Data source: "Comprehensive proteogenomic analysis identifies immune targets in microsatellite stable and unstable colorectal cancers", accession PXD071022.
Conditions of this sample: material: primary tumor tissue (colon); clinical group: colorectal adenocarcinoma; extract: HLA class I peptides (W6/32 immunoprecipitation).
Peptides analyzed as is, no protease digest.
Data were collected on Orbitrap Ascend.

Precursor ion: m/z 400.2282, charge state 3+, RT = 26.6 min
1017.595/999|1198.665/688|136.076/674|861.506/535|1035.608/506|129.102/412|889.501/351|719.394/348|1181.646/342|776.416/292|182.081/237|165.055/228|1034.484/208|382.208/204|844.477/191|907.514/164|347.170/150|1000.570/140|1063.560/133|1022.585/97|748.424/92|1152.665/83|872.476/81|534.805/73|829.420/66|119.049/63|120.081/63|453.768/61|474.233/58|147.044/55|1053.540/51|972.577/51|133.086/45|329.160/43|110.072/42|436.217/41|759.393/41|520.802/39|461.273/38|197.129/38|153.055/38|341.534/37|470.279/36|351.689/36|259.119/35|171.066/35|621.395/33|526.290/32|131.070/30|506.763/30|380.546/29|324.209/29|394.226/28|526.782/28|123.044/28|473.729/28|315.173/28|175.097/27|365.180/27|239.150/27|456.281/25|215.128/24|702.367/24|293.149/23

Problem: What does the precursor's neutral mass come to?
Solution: Multiplying (m/z − 1.00728) by 3 gives a neutral mass of 1197.663 Da.

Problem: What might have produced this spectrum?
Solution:
* RKRYDGLKY - 99%

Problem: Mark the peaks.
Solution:
136.076	immonium Y
182.081	y1
293.149	y2-NH3
351.689	b5-NH3²⁺
394.226	parent-H2O³⁺
702.367	b5-NH3
719.394	b5
748.424	a6
759.393	b6-NH3
776.416	b6
861.506	a7
872.476	b7-NH3
889.501	b7
1000.570	b8-NH3
1017.595	b8
1198.665	parent

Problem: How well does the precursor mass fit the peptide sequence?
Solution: The error is +0.8 ppm relative to the theoretical m/z of 400.2279.

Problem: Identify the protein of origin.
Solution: Translin (TSN, Q15631), residues 192 to 200.

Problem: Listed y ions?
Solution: y1.